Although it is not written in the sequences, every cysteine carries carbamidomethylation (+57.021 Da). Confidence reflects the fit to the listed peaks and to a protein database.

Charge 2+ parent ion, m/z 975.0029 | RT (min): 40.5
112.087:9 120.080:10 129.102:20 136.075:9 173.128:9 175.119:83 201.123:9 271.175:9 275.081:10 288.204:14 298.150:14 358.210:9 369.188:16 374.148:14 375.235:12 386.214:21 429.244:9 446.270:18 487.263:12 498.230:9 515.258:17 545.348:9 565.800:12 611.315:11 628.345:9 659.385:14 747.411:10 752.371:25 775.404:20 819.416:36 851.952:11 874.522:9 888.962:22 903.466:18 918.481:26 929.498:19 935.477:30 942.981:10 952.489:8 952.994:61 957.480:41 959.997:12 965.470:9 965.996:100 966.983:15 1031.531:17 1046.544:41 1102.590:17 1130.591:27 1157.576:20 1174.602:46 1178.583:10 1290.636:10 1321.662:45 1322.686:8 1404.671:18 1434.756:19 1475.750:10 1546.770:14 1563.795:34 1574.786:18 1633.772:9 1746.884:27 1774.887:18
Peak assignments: y_1 +R at 175.119; y_2 +I at 288.204; y_3 +S at 375.235; y_4 +A at 446.270; y_5 +V at 545.348; y_6 +N at 659.385; y_7 +C at 819.416; y_8 +V at 918.481; y_9 +Q at 1046.544; y_10 +Q at 1174.602; y_11 +F at 1321.662; y_12 +L at 1434.756; y_13 +E at 1563.795; y_15++ +GR at 888.962; b_4 at 386.214; b_5 +E at 515.258; b_6 +L at 628.345; b_7 +F at 775.404; b_8 +Q at 903.466; b_9 +Q at 1031.531; b_10 +V at 1130.591; b_10++ at 565.800; b_11 +C at 1290.636; b_12 +N at 1404.671; b_13++ +V at 752.371; b_14 +A at 1574.786; b_16 +SI at 1774.887; y_2-NH3 at 271.175; y_3-NH3 at 358.210; y_4-NH3 at 429.244; y_10-NH3 at 1157.576; y_13-NH3 at 1546.770; b_4-NH3 at 369.188; b_5-NH3 at 498.230; b_6-NH3 at 611.315; a_5 at 487.263; a_7 at 747.411; p-H2O++ at 965.996; SI-CO internal at 173.128; SI internal at 201.123; CN internal at 275.081; VCN internal at 374.148; immonium R-NH3 at 112.087; immonium F at 120.080
Possible sequences:
#1 ATGRELFQQVCNVASIR, probability 99%
Formula: C82H137N27O26S
Monoisotopic mass: 1947.9949 Da
Bond coverage: 14 of 16
Precursor neutral mass: 1947.991 Da

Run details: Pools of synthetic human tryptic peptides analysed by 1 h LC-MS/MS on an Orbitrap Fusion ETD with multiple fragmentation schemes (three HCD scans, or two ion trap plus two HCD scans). Fragmentation mode: HCD. The sample consists of synthetic peptides.